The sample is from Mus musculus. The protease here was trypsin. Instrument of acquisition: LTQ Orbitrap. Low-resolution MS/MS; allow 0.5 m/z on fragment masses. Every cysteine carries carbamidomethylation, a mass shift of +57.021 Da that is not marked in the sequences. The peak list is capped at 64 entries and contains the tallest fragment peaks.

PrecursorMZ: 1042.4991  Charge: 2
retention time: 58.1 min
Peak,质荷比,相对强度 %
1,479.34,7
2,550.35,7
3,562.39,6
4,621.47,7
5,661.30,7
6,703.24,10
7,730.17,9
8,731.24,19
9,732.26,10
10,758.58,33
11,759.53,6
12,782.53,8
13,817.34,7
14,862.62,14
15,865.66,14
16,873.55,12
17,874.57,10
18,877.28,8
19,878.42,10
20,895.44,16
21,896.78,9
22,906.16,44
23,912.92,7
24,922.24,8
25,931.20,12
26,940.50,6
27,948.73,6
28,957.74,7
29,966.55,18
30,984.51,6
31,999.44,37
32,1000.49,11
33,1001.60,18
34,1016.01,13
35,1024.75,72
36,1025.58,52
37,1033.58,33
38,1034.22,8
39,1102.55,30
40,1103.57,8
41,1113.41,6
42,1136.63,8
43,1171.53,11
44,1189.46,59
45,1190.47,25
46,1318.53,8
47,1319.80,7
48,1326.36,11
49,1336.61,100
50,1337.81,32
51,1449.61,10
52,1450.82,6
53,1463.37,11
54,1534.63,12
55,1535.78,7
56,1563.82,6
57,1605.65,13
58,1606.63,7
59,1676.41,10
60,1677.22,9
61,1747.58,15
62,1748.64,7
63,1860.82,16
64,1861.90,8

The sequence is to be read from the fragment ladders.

Precursor at m/z 1042.4991 and 2+, hence neutral mass 2082.984 Da.

y ladder as read from the C-terminus, with water plus a proton (19.018) as the base:
y ion 479.34: +460.32 = residues not identified by this step
y ion 550.35: +71.01 = A
y ion 621.47: +71.12 = A
y ion 758.58: +137.11 = H
y ion 873.55: +114.97 = D
y ion 1001.60: +128.05 = K/Q
y ion 1102.55: +100.95 = T
y ion 1189.46: +86.91 = S
y ion 1336.61: +147.15 = F
y ion 1449.61: +113.00 = L/I
y ion 1563.82: +114.21 = N
Mass difference, last y ion to MH+: 520.17 = residues not identified by this step

From a start of one proton (1.007), the b ions read from the N-terminal end:
b ion 895.44: +894.43 = residues not identified by this step
b ion 1326.36: +430.92 = residues not identified by this step
b ion 1463.37: +137.01 = H
b ion 1534.63: +71.26 = A
b ion 1605.65: +71.02 = A
b ion 1747.58: +141.93 = a mass that would fit A + A
b ion 1860.82: +113.24 = L/I
Gap from the last b ion to MH+ - H2O: 205.16 = residues not identified by this step

So far the sequence reads {520.17}NLFST(K/Q)DHAA{141.93}L{205.16}, with masses in place of the unread parts. L stands for leucine or isoleucine, which have the same mass.

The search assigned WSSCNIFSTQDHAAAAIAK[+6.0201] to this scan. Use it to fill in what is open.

520.17 = WSSC[+57.0215] (calculated 520.174)
141.93 = AA (calculated 142.074)
205.16 = AK[+6.0201] (calculated 205.152)
The whole peptide comes to 2082.989 Da, against 2082.984 measured.

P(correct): 0.99
Ion assignments:
* 479.34 = y5
* 550.35 = y6
* 621.47 = y7
* 758.58 = y8
* 873.55 = y9
* 1001.60 = y10
* 1102.55 = y11
* 1189.46 = y12
* 1336.61 = y13
* 1449.61 = y14
* 1563.82 = y15
* 782.53 = y15²⁺
* 862.62 = y16²⁺
* 906.16 = y17²⁺
* 895.44 = b7
* 1326.36 = b11
* 1463.37 = b12
* 1534.63 = b13
* 1605.65 = b14
* 1747.58 = b16
* 1860.82 = b17
* 931.20 = b17²⁺
* 966.55 = b18²⁺
* 984.51 = y10-NH3
* 1171.53 = y12-H2O
* 1318.53 = y13-H2O
* 1319.80 = y13-NH3
* 940.50 = y18-H2O²⁺
* 730.17 = b6-H2O
* 731.24 = b6-NH3
* 877.28 = b7-H2O
* 878.42 = b7-NH3
* 1033.58 = parent-H2O²⁺
* 732.26 = b6-NH3 iso1
* 759.53 = y8 iso1
* 1103.57 = y11 iso1
* 1190.47 = y12 iso1
* 1535.78 = b13 iso1
* 1606.63 = b14 iso1
* 1748.64 = b16 iso1
* 1861.90 = b17 iso1